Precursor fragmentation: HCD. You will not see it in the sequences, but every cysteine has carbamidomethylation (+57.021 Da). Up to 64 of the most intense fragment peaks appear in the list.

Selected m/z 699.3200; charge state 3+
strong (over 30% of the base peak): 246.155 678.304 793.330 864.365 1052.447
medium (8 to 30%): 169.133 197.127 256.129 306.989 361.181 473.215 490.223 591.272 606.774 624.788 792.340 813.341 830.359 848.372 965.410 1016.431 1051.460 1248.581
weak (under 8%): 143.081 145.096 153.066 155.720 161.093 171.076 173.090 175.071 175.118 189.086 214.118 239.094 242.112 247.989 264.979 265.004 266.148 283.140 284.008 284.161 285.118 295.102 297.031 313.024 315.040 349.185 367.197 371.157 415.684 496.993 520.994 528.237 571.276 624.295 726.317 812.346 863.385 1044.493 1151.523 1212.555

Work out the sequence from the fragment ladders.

Precursor m/z 699.3200, charge 3+, neutral mass 2094.938 Da.

y series from the C-terminal end, starting value H2O + H+ (19.018):
y1 175.118: +156.100 = R
y2 246.155: +71.037 = A
y3 361.181: +115.026 = D
y4 490.223: +129.042 = E
y5 591.272: +101.049 = T
y6 678.304: +87.032 = S
y7 793.330: +115.026 = a mass that would fit D
y8 864.365: +71.035 = A
y9 965.410: +101.045 = T
y10 1052.447: +87.037 = S
y11 1151.523: +99.076 = V
From the final y ion to the whole peptide (MH+): 944.42 = a gap that this step does not resolve

From the N-terminus, the b series, with one proton (1.007) as its origin:
b2 175.071: +174.064 = a mass that would fit S + S
b? 848.372: +673.301 = a gap that this step does not resolve
b? 1044.493: +196.121 = maybe P + V; order not shown

Between the cleavages of b 848.372 and y 1151.523, by the precursor mass: 97.06 = P

Sequence with mass gaps: [gap 174.064][gap 673.301]PVSTA[gap 115.026]STEDAR.

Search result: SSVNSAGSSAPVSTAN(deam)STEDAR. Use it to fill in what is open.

174.064 Da is SS, whose residues add up to 174.064.
673.301 Da is VNSAGSSA, whose residues add up to 673.303.
115.026 Da is N(deam), whose residues add up to 115.027.
The peptide's calculated mass is 2094.930 Da.

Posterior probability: 90%
Labelled peaks: 793.330 y7, 678.304 y6, 246.155 y2, 1052.447 y10, 864.365 y8, 169.133 int PV-CO, 624.788 y12++, 965.410 y9, 591.272 y5, 830.359 b10-H2O, 848.372 b10, 256.129 b3-H2O, 490.223 y4, 197.127 int PV, 361.181 y3, 175.118 y1, 175.071 b2, 528.237 b6-H2O, 1151.523 y11, 371.157 b4-NH3, 266.148 int PVS-H2O, 284.161 int PVS, 1044.493 b12, 171.076 int ST-H2O, 189.086 int ST, 173.090 int TA, 145.096 int TA-CO, 214.118 int VN, 161.093 int ST-CO